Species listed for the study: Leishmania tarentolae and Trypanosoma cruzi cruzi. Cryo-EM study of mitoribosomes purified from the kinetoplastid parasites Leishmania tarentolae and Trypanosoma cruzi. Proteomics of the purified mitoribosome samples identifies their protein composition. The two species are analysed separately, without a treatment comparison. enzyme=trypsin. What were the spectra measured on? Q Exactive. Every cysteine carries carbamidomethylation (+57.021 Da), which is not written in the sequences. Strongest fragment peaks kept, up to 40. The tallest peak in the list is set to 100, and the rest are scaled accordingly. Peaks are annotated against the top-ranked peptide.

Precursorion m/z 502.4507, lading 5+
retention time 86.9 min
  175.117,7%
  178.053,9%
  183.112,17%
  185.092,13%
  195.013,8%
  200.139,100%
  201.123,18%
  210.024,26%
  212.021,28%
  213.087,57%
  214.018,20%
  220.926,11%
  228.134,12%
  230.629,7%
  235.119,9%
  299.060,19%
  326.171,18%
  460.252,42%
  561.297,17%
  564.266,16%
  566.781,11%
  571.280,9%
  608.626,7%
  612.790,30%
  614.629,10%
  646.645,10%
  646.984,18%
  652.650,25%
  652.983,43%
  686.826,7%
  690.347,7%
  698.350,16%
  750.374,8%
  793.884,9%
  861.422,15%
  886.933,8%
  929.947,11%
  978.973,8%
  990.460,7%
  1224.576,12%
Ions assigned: 175.12 y1 +R | 460.25 y4 +PTS | 230.63 y4++ | 561.30 y5 +T | 698.35 y6 +H | 861.42 y7 +Y | 990.46 y8 +E | 564.27 y9++ +H | 1224.58 y10 +P | 612.79 y10++ | 750.37 y12++ +KF | 793.88 y13++ +S | 929.95 y16++ +SNA | 652.65 y17+++ +P | 690.35 y18+++ +L | 228.13 b2 +NI | 200.14 a2 | 185.09 PS internal | 213.09 PD internal | 235.12 PH internal | 326.17 IPD internal | 652.98 y17+++ M+1
Call: NIPDLPSNASKFPHEYHTPTSR (0.99)
Mods: none | Elemental formula: C111H166N32O35 | Monoisotopic mass: 2507.2193 Da | Intensity explained: 66% | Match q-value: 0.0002